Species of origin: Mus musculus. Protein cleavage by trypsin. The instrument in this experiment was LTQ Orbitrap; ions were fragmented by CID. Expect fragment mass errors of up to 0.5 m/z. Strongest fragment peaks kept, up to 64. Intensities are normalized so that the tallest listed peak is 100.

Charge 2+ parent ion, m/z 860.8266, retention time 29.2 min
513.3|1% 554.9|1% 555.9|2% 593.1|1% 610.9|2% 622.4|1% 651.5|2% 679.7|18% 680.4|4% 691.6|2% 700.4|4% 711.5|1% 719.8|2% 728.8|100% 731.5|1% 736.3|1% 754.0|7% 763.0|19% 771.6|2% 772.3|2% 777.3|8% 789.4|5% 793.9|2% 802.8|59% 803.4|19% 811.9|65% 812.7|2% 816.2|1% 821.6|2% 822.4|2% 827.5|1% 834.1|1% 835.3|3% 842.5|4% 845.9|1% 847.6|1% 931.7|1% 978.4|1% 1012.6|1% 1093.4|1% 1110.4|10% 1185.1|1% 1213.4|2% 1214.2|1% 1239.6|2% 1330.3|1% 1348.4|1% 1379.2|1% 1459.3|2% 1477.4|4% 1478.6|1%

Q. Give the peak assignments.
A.
789.4	y6
1110.4	y9 +PGS(ph)
555.9	y9++
700.4	y11++ +C(cam)E
728.8	y12++ +G
777.3	y13++ +P
610.9	b5
1477.4	b12
772.3	y6-NH3
651.5	y11-H3PO4++
679.7	y12-H3PO4++
719.8	y12-H2O++
834.1	b8-H3PO4
1459.3	b12-H2O
811.9	parent-H3PO4++

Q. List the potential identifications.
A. S(ph)PGC(cam)EPGS(ph)PRYEPK (prob. 98%)

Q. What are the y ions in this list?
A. y6, y9, y11, y12 and y13.

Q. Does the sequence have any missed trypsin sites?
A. Count: 1. Location: after R10.

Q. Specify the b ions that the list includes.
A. b5 and b12.

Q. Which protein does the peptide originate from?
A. Zinc finger protein 768 (Znf768, Q8R0T2), residues 135 to 148; number of other genes with the same peptide: 1.